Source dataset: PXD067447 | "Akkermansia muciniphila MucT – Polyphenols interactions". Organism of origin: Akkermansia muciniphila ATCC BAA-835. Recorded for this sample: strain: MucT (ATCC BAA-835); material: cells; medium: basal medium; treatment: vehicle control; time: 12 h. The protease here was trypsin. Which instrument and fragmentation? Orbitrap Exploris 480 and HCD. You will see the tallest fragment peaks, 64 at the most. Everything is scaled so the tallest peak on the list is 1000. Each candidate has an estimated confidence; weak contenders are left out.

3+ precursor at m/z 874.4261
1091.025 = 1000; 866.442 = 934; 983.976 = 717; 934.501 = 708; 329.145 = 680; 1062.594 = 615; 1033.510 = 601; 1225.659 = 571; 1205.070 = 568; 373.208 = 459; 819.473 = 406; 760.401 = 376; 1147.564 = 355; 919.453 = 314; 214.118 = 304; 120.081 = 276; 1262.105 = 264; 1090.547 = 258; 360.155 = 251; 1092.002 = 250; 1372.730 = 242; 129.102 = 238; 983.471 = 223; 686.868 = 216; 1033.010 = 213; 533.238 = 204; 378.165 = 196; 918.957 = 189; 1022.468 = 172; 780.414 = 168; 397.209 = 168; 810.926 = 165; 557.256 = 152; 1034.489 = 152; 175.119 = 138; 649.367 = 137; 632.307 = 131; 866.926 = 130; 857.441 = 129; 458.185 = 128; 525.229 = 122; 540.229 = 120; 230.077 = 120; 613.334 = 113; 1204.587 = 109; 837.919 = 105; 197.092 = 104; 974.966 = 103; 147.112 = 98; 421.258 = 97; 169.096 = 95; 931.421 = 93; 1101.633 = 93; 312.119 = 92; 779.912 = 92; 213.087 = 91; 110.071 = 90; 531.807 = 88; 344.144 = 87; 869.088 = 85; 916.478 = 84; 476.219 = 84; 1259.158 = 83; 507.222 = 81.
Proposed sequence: VNDLDVEYDRPIAVGGFEVGCPEK (very strong, 99%)
Cleavages seen: 13 of 23
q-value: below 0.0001
Measured neutral mass: 2620.256 Da
Assignments:
120.081 Imm-F
129.102 y1-H2O
147.112 y1
197.092 b2-NH3
214.118 b2
312.119 b3-NH3
329.145 b3
344.144 internal DLD
373.208 y3
458.185 internal NDLD
476.219 y4
533.238 y5
540.229 b5-NH3
557.256 b5
632.307 y6
779.912 y15²⁺
780.414 y15²⁺ M+1
857.441 b16²⁺
918.957 y17²⁺
919.453 y17²⁺ M+1
931.421 b8-NH3
974.966 y18-NH3²⁺
983.471 y18²⁺
1022.468 y10
1033.010 y19²⁺
1204.587 y22²⁺